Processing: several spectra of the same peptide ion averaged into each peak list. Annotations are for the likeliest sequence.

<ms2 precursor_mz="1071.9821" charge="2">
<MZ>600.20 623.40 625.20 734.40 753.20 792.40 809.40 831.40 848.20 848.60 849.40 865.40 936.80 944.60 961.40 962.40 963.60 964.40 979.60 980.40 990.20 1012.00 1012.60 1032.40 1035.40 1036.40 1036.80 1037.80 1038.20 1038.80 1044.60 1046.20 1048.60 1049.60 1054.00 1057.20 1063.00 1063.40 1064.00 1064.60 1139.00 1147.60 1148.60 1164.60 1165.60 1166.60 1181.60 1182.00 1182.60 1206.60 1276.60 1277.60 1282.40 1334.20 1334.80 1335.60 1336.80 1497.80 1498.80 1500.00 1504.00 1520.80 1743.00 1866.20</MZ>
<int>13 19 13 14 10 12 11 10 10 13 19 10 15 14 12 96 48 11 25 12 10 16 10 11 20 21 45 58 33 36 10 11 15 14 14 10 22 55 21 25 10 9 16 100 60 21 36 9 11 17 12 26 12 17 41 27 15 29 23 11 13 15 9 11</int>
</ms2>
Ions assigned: y5 (623.40), y6-H2O (734.40), b7-NH3 (792.40), b7 (809.40), b8-H2O or y7-NH3 (848.60), b8-NH3 (849.40), y7 (865.40), y16²⁺ (936.80), y8-H2O (944.60), b9-H2O (961.40), y8 (962.40), y8 13C (963.60), b9 (979.60), b9 13C (980.40), b10-H2O (1048.60), parent-H2O²⁺ (1063.40), y10-NH3 (1147.60), y10 (1164.60), y10 13C (1165.60), b11 (1181.60), y11 (1277.60), y12 (1334.80), y13 (1497.80), y13 13C (1498.80), b14 (1520.80), y15 (1743.00)
Suggested sequence: ISAENMYGISDPLESEEMK (confidence 99%)
Modifications: none | Elemental formula: C90H143N21O35S2 | Share of listed intensity explained: 53% | Backbone bonds with an ion: 9 of 18

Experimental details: The sample material stems from Danio rerio. The data were collected using CID fragmentation. Fragment m/z values are accurate only to about 0.5.